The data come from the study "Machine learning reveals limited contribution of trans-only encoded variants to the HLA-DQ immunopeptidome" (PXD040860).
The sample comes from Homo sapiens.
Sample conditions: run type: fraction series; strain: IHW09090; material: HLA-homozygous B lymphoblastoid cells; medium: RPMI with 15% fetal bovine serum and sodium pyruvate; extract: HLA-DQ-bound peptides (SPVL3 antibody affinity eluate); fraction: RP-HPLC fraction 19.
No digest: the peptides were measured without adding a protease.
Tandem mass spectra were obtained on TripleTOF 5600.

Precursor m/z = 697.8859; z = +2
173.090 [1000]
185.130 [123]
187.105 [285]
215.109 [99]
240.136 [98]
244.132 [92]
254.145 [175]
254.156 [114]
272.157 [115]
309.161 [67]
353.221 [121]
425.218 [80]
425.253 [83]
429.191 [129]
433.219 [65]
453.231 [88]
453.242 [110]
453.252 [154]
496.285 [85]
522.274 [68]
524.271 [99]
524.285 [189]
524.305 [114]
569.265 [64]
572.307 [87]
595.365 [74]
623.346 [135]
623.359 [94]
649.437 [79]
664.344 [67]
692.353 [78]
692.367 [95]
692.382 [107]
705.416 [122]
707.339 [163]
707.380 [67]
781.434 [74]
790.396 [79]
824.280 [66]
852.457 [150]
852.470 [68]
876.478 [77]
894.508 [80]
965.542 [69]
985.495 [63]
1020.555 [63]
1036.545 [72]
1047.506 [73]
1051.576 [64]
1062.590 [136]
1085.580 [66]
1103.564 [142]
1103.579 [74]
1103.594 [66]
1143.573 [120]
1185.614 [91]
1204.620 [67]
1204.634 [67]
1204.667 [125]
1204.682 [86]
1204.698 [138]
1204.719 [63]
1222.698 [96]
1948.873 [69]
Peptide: LASVPAGGAVAVSAAPG
Chance of being right: 90%
PTMs: none; Formula: C61H103N17O20; Calculated mass: 1393.7565 Da; Explained intensity: 33%; Protein match: Large ribosomal subunit protein P2 (RPLP2, P05387); Location: 62-78; Species: Homo sapiens; Measured neutral mass: 1393.757 Da
Peaks accounted for: 173.09 -> y2, 254.15 -> b3-H2O, 1062.59 -> b13-H2O, 1204.67 -> b15-H2O, 185.13 -> b2, 353.22 -> b4-H2O, 272.16 -> b3, 240.14 -> int AAP, 1222.70 -> b15, 244.13 -> y3, 572.31 -> y7, 894.51 -> b11, 876.48 -> b11-H2O, 781.43 -> y10-H2O